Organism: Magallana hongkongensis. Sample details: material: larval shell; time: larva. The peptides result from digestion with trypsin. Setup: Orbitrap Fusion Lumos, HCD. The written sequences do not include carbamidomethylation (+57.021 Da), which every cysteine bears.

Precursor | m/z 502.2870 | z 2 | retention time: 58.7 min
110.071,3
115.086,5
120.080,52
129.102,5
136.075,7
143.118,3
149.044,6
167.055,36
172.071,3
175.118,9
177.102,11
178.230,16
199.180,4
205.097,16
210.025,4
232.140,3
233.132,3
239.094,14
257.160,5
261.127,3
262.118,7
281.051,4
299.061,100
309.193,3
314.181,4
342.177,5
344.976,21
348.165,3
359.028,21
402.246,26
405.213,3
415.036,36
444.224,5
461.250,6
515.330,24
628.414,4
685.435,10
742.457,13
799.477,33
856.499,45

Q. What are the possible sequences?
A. {"FGGGGLLGLGR": "high, 99%"}

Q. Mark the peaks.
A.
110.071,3 none
115.086,5 none
120.080,52 imm. F
129.102,5 none
136.075,7 none
143.118,3 none
149.044,6 none
167.055,36 none
172.071,3 GGG internal
175.118,9 y1
177.102,11 a2
178.230,16 none
199.180,4 none
205.097,16 b2
210.025,4 none
232.140,3 y2
233.132,3 none
239.094,14 none
257.160,5 none
261.127,3 none
262.118,7 b3
281.051,4 none
299.061,100 none
309.193,3 none
314.181,4 none
342.177,5 none
344.976,21 none
348.165,3 none
359.028,21 none
402.246,26 y4
405.213,3 none
415.036,36 none
444.224,5 none
461.250,6 none
515.330,24 y5
628.414,4 y6
685.435,10 y7
742.457,13 y8
799.477,33 y9
856.499,45 y10

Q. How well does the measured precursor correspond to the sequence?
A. The m/z calculates to 502.2878, so the error is -1.6 ppm.

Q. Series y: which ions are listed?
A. y1, y2, y4, y5, y6, y7, y8, y9 and y10.

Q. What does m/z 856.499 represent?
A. The ion observed at m/z 856.499 is y10. It represents the last 10 residues (GGGGLLGLGR), charge 1+.

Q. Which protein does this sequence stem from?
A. Uncharacterized protein (A0A8W8NWI2, Magallana gigas), residues 88 to 98.